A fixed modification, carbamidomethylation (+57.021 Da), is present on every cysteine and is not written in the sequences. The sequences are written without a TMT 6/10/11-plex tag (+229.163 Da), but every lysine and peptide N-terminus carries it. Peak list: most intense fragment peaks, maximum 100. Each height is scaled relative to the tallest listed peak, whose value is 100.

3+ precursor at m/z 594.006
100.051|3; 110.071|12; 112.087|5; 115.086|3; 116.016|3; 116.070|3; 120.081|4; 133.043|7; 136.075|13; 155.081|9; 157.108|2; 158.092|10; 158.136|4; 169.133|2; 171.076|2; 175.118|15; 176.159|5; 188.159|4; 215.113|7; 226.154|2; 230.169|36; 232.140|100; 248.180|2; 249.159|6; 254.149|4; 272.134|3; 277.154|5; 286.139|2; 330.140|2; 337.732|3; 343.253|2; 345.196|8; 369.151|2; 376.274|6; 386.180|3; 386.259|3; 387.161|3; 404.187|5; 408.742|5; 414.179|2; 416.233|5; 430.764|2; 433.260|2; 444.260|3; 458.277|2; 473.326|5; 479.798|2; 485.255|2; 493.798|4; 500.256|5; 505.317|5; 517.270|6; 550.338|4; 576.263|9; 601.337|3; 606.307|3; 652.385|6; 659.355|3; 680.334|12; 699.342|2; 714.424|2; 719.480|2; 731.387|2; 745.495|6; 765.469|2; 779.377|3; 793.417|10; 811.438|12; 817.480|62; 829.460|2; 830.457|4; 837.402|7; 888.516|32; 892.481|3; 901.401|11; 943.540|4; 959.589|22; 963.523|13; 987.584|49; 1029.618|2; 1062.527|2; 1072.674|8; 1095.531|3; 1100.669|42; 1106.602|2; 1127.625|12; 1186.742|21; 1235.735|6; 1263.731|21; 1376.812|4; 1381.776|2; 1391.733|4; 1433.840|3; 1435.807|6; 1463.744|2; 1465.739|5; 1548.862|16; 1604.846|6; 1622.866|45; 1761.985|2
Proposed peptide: DKDAVIYLGDGR [99%]
PTMs: only the fixed ones; Chemical formula: C73[13C]8H132N18[15N]2O24; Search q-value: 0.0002; Protein match: 2-(3-amino-3-carboxypropyl)histidine synthase subunit 1 (dph1, A7SLX5); Position in protein: 237-248; Protein's organism: Nematostella vectensis
Peak assignments: 112.087 imm(R-NH3), 136.075 imm(Y), 157.108 y1-H2O, 158.092 y1-NH3, 175.118 y1, 215.113 y2-NH3, 230.169 tag ion, 232.140 y2, 249.159 int(IY-CO), 277.154 int(IY), 286.139 int(DAV), 330.140 y3-NH3, 345.196 b1, 386.180 y4-H2O, 387.161 y4-NH3, 404.187 y4, 517.270 y5, 680.334 y6, 793.417 y7, 817.480 b3, 888.516 b4, 892.481 y8, 959.589 a5, 963.523 y9, 987.584 b5, 1072.674 a6, 1100.669 b6, 1235.735 a7, 1263.731 b7, 1376.812 b8, 1433.840 b9, 1435.807 y11, 1548.862 b10

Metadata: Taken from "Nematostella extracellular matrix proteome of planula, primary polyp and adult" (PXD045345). The sample was prepared from Nematostella vectensis. Experimental condition: material: decellularized mesoglea (extracellular matrix). Peptides were produced with trypsin as the protease. Instrument for these spectra: Q Exactive.